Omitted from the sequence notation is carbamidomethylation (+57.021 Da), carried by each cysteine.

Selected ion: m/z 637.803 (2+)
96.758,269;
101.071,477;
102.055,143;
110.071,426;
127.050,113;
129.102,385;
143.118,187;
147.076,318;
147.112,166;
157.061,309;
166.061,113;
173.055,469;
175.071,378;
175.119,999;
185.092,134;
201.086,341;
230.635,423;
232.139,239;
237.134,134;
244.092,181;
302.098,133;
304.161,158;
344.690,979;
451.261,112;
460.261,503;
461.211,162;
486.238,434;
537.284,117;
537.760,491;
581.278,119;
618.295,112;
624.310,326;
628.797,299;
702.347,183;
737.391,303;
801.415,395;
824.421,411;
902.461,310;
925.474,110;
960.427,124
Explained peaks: 101.071 (Q immonium), 102.055 (E immonium), 173.055 (b2), 175.119 (y1), 232.139 (y2), 302.098 (b3), 461.211 (y4), 628.797 (parent-H2O 2+), 702.347 (y6), 801.415 (y7), 902.461 (y8)
Hits:
  GDEATVQLNDGR - 99%
Mods: none | Chemical formula: C50H83N17O22 | Theoretical neutral mass: 1273.5899 Da | Explained intensity: 32% | Bonds covered: 8 of 11 | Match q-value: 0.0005 | Protein: Myosin motor domain-containing protein (TRIADDRAFT_51158, B3SCL6) | Observed mass: 1273.591 Da

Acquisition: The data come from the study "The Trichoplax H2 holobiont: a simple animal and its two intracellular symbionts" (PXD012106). Sample organism: Trichoplax sp. H2. Conditions of this sample: material: whole animals. Cleavage enzyme: trypsin. The instrument was Q Exactive, and the fragmentation method was HCD.